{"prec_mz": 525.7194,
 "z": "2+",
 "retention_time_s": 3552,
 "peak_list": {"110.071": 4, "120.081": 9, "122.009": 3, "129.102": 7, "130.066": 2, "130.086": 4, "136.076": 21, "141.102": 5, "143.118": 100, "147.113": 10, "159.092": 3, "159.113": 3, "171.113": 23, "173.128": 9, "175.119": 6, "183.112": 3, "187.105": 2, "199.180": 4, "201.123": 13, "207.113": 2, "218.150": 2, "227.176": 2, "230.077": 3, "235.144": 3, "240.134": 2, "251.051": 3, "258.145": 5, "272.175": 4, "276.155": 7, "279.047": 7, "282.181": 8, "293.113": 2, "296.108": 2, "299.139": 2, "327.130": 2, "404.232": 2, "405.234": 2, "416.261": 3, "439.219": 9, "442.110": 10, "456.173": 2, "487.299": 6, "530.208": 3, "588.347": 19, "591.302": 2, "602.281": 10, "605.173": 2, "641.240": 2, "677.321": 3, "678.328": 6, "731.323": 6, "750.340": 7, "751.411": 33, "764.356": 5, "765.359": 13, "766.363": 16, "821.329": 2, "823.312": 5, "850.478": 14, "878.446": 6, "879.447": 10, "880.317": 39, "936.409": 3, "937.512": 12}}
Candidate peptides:
#1 GIC(+45.99)EYYEK - 99%
Modifications: methylthio (MMTS) blocking on C3
Formula: C46H67N9O15S2
Mass error: +4.2 ppm
Share of listed intensity explained: 50%
Measured neutral mass: 1049.424 Da
Fragment matches: 143.118 (a2), 880.317 (y6), 171.113 (b2), 136.076 (Y immonium), 147.113 (y1), 602.281 (y4), 442.110 (int(C(+45.99)EY)), 439.219 (y3), 279.047 (int(C(+45.99)E)), 129.102 (y1-H2O), 276.155 (y2), 731.323 (y5), 258.145 (y2-H2O), 130.086 (y1-NH3), 251.051 (int(C(+45.99)E-CO)), 293.113 (int(EY)), 456.173 (int(EYY)), 605.173 (int(C(+45.99)EYY))

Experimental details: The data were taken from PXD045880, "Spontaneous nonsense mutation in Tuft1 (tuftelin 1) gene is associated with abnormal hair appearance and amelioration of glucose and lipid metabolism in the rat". The sample was taken from Rattus norvegicus. Sample conditions: strain: BXH6 recombinant inbred; material: liver; genotype: Tuft1 nonsense mutant. Digest: trypsin. Instrument and fragmentation method: Orbitrap Exploris 480, HCD.